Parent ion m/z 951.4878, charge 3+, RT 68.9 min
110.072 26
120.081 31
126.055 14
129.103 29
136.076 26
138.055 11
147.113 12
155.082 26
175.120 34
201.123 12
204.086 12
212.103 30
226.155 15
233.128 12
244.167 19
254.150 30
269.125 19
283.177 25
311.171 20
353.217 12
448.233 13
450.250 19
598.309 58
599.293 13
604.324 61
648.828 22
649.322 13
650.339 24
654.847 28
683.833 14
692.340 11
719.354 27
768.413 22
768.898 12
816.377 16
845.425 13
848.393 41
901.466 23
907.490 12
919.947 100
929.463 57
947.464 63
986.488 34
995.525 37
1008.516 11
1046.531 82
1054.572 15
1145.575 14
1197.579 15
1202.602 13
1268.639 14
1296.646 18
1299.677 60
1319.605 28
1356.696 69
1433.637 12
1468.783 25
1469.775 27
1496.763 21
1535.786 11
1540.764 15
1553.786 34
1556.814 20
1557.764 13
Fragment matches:
y1 +R	175.12
y3 +C(cam)I	448.23
y5 +GV	604.32
y6 +D	719.35
y7 +E	848.39
y8 +V	947.46
y9 +V	1046.53
y12 +PGV	1299.68
y12^2	650.34
y13 +G	1356.70
y14 +L	1469.78
y15 +S	1556.81
b7	816.38
b8 +I	929.46
b9 +G	986.49
b11 +PN	1197.58
b11^2	599.29
b12 +V	1296.65
b12^2	648.83
b13^2 +S	692.34
b14 +L	1496.76
b15 +G	1553.79
b13-NH3^2	683.83
b15-H2O	1535.79
b17-H2O^2	845.43
a8	901.47
int. GP	155.08
int. SI	201.12
int. PN	212.10
int. PGV	254.15
int. GPN	269.13
int. PNV	311.17
int. PGVV	353.22
Match: RIGQNC(cam)SIGPNVSLGPGVVVEDGVC(cam)IR, 0.99
Formula: C119H202N38O39S2
Mass error: -0.6 ppm
Share of listed intensity explained: 58%
Protein match: Mannose-1-phosphate guanylyltransferase catalytic subunit beta (GMPPB, Q9Y5P6)
Observed mass: 2851.442 Da
Stretches of unproven order: R1-S7, P10-N11, P16-V18, G23-V24, C25-I26

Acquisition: Organism(s): Homo sapiens. Sample details: material: liver tissue; method: LC-MS/MS, Q Exactive HF. Fragment ions were generated by HCD.